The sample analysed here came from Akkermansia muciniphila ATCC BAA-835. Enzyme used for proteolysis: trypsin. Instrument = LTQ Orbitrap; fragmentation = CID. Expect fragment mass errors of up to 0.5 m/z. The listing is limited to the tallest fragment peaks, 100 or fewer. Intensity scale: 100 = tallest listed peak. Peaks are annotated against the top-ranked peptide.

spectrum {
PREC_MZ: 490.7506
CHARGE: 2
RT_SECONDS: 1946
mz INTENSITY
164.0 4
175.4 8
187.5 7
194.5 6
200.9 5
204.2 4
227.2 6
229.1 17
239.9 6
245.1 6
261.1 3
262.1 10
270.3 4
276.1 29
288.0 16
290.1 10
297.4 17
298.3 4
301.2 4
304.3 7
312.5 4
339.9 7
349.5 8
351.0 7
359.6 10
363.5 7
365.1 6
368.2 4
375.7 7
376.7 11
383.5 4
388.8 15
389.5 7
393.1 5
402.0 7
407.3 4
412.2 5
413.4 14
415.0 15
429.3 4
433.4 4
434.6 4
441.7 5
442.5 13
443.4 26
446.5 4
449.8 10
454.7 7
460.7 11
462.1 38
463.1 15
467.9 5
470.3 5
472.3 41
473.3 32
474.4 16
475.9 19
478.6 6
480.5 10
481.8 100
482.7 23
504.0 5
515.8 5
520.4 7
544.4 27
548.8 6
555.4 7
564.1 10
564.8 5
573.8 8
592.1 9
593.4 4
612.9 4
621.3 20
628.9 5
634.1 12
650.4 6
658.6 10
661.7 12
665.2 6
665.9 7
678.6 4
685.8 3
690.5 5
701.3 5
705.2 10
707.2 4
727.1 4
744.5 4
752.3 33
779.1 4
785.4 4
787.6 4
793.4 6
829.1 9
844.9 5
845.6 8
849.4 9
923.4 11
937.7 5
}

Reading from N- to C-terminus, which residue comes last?
R, arginine.

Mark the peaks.
b2 = 229.1 | y2 = 276.1 | y6(2+) = 376.7 | parent-H2O(2+) = 481.8 | b5 = 592.1 | y5 = 621.3 | b6 = 705.2 | y6 = 752.3 | y7-H2O = 849.4

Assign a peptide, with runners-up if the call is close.
1. LDMTMLTR (0.99)

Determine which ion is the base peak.
The signal at m/z 481.8 corresponds to parent-H2O(2+), namely the whole peptide after loss of water.

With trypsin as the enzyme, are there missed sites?
Count: 0.

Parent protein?
beta-galactosidase (Amuc_0824, B2UQC2), residues 1116 to 1123.